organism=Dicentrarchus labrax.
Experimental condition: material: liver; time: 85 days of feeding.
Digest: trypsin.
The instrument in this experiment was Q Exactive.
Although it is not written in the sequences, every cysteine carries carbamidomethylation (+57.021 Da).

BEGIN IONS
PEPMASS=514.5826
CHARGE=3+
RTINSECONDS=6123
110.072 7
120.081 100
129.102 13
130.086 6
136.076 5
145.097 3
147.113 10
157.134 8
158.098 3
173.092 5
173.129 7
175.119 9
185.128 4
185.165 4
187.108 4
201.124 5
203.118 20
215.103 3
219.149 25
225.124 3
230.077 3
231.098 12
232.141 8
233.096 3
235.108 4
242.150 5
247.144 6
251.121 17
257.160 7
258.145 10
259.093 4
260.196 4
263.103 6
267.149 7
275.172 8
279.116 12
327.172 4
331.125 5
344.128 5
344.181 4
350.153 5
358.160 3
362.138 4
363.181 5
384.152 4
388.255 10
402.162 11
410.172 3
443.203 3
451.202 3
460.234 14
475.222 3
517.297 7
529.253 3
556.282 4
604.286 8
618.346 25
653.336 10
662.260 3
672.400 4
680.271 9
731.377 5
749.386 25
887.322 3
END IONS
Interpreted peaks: 120.081: F immonium; 749.386: y6+; 618.346: y5+; 251.121: a2+; 129.102: y1-H2O+; 231.098: internal-TE; 279.116: b2+; 402.162: internal-ATND; 147.113: y1+; 258.145: y2-NH3+; 388.255: y3+; 680.271: b6+; 275.172: y2+; 257.160: y2-H2O+; 517.297: y4+; 130.086: y1-NH3+; 242.150: internal-LQ; 731.377: y6-H2O+; 331.125: internal-TND; 350.153: b3+; 344.128: internal-MTE-H2O; 173.092: internal-AT; 362.138: internal-MTE; 344.181: internal-TEL; 662.260: b6-H2O+; 475.222: internal-LMTE; 145.097: internal-AT-CO; 230.077: internal-ND; 233.096: internal-MT; 451.202: b4+
Sequences that fit: {"FMATNDLMTELQK": "99%"}
Calculated monoisotopic mass: 1540.7266 Da
Error: -0.4 ppm
Intensity explained: 61%
Cleavages seen: 10 of 12
From protein: TATA-binding protein interacting (TIP20) domain-containing protein (cand1, A0A8C4HJM0)
Protein positions: 77-89
Species: Dicentrarchus labrax